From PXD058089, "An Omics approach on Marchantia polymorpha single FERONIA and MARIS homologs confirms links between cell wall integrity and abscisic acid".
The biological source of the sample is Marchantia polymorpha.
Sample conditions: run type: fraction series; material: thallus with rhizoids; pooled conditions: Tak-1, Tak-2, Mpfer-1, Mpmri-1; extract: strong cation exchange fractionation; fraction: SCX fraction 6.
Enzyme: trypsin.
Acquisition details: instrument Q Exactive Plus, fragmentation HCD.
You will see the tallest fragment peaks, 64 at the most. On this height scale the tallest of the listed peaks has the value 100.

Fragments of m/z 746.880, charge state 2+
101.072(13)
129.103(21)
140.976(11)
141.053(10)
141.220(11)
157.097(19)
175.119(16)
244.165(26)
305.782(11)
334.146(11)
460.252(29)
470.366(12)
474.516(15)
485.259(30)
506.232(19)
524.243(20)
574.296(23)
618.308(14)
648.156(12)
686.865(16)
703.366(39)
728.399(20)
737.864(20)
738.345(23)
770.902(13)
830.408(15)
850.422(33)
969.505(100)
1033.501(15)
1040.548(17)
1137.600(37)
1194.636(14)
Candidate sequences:
#1 SPGGGPAPGQLNPSTR (0.99)
PTMs: none | Share of listed intensity explained: 60% | Neutral mass: 1491.745 Da | Residues the ladder does not order: P2-G4, P8-L11, P13-T15
Marked peaks:
- 175.119: y1
- 460.252: y4
- 574.296: y5
- 969.505: y9
- 485.259: y9++
- 1040.548: y10
- 1137.600: y11
- 1194.636: y12
- 703.366: y15++
- 524.243: b7
- 1033.501: b12
- 506.232: b7-H2O
- 157.097: a2
- 737.864: prec-H2O++
- 101.072: Q immonium